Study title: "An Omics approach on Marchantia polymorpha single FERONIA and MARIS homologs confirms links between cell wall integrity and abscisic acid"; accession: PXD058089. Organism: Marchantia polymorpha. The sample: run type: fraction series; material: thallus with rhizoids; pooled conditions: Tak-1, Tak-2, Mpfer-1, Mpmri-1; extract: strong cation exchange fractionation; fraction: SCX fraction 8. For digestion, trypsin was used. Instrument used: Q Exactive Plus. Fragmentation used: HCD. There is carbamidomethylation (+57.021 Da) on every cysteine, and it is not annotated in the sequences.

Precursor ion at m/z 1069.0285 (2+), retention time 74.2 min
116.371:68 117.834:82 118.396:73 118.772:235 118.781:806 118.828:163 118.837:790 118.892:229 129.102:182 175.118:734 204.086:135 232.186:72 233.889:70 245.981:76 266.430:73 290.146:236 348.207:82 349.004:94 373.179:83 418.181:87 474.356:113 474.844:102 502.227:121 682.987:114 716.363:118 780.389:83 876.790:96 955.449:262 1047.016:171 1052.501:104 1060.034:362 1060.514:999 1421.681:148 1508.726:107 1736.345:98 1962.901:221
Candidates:
1) RSEETYNSELLVSPIEDR | probable, 90%
Modified residues: none
Chemical formula: C90H145N25O35
Mass error: +4.2 ppm
Explained intensity: 41%
Backbone bonds with an ion: 6 of 17
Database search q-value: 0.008
Annotation: y1 +R 175.12, y2 +D 290.15, y6 716.36, b3 +RSE 373.18, b4 +E 502.23, b12 1421.68, b13 +S 1508.73, b17 1962.90, p-H2O²⁺ 1060.03, p-NH3²⁺ 1060.51